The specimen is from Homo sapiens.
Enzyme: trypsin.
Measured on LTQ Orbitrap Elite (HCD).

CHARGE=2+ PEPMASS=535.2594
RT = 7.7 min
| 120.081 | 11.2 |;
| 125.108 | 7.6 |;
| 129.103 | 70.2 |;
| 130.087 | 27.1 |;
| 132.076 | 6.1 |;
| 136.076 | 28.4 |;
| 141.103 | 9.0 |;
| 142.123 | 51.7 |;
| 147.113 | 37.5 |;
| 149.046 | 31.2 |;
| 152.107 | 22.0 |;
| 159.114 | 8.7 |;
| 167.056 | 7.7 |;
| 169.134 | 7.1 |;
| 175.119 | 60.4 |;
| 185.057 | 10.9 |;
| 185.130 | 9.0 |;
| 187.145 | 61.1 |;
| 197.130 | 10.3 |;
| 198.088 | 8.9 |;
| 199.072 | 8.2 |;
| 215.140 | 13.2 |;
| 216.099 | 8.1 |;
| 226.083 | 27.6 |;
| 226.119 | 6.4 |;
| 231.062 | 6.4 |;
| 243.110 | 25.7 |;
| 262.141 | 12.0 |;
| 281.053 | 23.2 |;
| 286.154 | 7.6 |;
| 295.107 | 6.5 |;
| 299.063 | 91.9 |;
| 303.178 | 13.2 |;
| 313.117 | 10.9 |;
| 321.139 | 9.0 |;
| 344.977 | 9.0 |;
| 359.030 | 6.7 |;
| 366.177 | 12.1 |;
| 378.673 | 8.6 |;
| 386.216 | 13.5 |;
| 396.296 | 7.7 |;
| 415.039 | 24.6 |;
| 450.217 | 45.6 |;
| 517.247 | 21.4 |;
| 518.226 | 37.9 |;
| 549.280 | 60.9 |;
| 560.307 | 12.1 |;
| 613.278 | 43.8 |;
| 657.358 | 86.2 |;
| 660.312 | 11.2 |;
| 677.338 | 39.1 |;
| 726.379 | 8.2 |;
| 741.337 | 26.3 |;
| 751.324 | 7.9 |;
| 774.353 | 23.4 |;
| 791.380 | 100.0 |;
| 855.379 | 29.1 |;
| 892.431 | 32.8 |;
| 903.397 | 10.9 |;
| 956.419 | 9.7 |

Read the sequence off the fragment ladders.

Given a precursor m/z of 535.2594 and a charge of 2+, the neutral mass equals 1068.504 Da.

Reading from the C-terminal end, the y series starts at water plus a proton (19.018):
y1 175.119: +156.101 = R
y2 303.178: +128.059 = Q
y3 450.217: +147.039 = M(+15.99)
y4 613.278: +163.061 = Y
y5 741.337: +128.059 = Q
y6 855.379: +114.042 = N
From the last y ion to the whole peptide (MH+): 214.13 = a gap (could be L/I + T, in either order)

Combined: (214.13 Da)NQYM[Oxidation]QR. These steps give only the mass of each gap.

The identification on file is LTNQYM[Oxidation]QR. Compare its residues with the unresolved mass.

- LT: calculated 214.132, observed 214.13
Peptide mass: 1068.502 Da (calculated).

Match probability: 99%
Fragment assignments: 136.076 imm. Y; 175.119 y1; 187.145 a2; 197.130 b2-H2O; 215.140 b2; 286.154 y2-NH3; 303.178 y2; 386.216 y3-CH4SO; 450.217 y3; 549.280 y4-CH4SO; 613.278 y4; 677.338 y5-CH4SO; 741.337 y5; 791.380 y6-CH4SO; 855.379 y6; 892.431 y7-CH4SO